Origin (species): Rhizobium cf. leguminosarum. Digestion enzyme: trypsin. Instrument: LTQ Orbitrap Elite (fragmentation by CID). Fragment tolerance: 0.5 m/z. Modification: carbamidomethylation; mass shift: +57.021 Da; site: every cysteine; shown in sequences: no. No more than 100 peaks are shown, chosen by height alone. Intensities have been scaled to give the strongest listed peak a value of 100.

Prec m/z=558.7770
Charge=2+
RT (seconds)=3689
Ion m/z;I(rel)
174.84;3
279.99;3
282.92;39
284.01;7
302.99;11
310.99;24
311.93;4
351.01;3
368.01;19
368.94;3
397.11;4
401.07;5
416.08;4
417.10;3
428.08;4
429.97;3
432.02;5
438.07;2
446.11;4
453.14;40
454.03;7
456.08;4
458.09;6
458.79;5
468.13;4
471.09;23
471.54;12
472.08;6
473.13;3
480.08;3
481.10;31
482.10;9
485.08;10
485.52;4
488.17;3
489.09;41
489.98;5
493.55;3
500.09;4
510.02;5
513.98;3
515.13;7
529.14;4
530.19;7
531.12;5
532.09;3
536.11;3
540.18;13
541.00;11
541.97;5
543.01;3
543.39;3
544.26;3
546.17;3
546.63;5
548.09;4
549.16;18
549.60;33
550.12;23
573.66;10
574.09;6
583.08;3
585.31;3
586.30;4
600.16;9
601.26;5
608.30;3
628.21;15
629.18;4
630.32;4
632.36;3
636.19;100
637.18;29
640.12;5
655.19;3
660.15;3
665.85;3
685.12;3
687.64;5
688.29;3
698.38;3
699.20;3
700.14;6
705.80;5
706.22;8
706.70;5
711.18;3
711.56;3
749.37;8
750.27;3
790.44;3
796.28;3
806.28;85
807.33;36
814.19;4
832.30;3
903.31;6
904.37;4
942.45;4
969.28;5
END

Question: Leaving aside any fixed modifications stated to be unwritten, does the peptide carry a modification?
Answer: No modification to report.

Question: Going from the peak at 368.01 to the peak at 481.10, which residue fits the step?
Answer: The two peaks differ by 113.09; this matches leucine or isoleucine (L/I), residue mass 113.08.

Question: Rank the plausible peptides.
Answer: FYGIFGEQR
Est. probability: 99%

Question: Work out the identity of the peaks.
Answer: 302.99: y2; 432.02: y3; 489.09: y4; 636.19: y5; 749.37: y6; 806.28: y7; 969.28: y8; 485.08: y8^2; 310.99: b2; 368.01: b3; 481.10: b4; 628.21: b5; 685.12: b6; 814.19: b7; 471.09: y4-H2O; 796.28: b7-H2O; 282.92: a2; 600.16: a5; 549.60: parent-H2O^2; 368.94: b3+i; 482.10: b4+i; 489.98: y4+i; 629.18: b5+i; 637.18: y5+i; 750.27: y6+i; 807.33: y7+i

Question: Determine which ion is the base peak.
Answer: The peak at m/z 636.19 comes from y5, that is, the last 5 residues (FGEQR), charge 1+.

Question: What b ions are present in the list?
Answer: b2, b3, b4, b5, b6 and b7.

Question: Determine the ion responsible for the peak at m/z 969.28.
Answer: The identity of the m/z 969.28 peak is y8: the last 8 residues (YGIFGEQR), charge 1+.

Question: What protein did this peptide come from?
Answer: Orotate phosphoribosyltransferase (A4A59_000695, A0ACD5F5D6, Rhizobium leguminosarum), residues 164 to 172 (shared; other genes: 2).